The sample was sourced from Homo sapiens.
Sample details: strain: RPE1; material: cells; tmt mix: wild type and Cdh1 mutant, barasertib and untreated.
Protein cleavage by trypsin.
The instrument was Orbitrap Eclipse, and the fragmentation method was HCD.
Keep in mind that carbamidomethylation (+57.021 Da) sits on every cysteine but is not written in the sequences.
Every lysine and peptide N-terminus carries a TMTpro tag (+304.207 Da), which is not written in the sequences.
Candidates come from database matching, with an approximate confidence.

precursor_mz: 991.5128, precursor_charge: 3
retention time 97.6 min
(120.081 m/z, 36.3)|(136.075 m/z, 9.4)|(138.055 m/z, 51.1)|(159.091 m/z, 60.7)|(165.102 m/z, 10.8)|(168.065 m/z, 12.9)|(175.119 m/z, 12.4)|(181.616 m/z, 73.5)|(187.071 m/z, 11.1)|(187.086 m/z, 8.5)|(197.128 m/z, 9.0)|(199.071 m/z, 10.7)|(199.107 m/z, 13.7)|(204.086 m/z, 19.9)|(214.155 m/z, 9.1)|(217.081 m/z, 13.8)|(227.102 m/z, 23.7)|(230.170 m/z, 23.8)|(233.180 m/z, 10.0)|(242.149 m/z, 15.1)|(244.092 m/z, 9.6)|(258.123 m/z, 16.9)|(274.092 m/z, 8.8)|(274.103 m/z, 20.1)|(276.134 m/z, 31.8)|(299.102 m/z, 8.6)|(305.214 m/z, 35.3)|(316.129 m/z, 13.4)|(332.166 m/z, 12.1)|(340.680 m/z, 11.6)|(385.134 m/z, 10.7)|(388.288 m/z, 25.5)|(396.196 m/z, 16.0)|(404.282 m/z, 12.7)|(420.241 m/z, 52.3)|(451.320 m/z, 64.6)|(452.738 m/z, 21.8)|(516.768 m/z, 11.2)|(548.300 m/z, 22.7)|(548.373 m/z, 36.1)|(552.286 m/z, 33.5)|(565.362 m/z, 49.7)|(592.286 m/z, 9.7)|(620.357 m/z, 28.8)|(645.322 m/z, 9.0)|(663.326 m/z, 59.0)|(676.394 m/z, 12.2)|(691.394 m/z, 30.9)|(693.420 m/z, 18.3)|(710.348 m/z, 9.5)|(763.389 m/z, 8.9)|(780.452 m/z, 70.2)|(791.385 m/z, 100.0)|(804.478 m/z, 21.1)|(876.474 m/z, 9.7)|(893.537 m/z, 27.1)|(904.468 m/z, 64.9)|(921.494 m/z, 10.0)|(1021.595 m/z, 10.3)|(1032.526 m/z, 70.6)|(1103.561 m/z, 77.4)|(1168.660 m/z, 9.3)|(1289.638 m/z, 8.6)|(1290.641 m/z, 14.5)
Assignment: DQDQLQAWESEGLFQISQNK (0.99)
PTMs: only the fixed ones
Theoretical neutral mass: 2971.5173 Da
Mass error: -0.2 ppm
Bond coverage: 15 of 19
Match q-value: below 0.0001
Protein match: UDP-N-acetylhexosamine pyrophosphorylase (UAP1, Q16222)
Species: Homo sapiens
Stretches of unproven order: E9-L13
Assigned peaks: 120.081 [imm F] | 159.091 [imm W] | 187.071 [internal EG] | 199.071 [internal ES-H2O] | 214.155 [internal QL-CO] | 217.081 [internal ES] | 242.149 [internal QL] | 244.092 [internal QD] | 258.123 [internal AW] | 274.103 [internal SEG] | 276.134 [internal FQ] | 305.214 [cleaved tag] | 316.129 [internal WE] | 420.241 [b1] | 451.320 [y1] | 548.300 [b2] | 565.362 [y2] | 645.322 [b3-H2O] | 663.326 [b3] | 676.394 [y3-NH3] | 693.420 [y3] | 763.389 [a4] | 780.452 [y4] | 791.385 [b4] | 876.474 [a5] | 893.537 [y5] | 904.468 [b5] | 1021.595 [y6] | 1032.526 [b6] | 1103.561 [b7] | 1168.660 [y7] | 1289.638 [b8]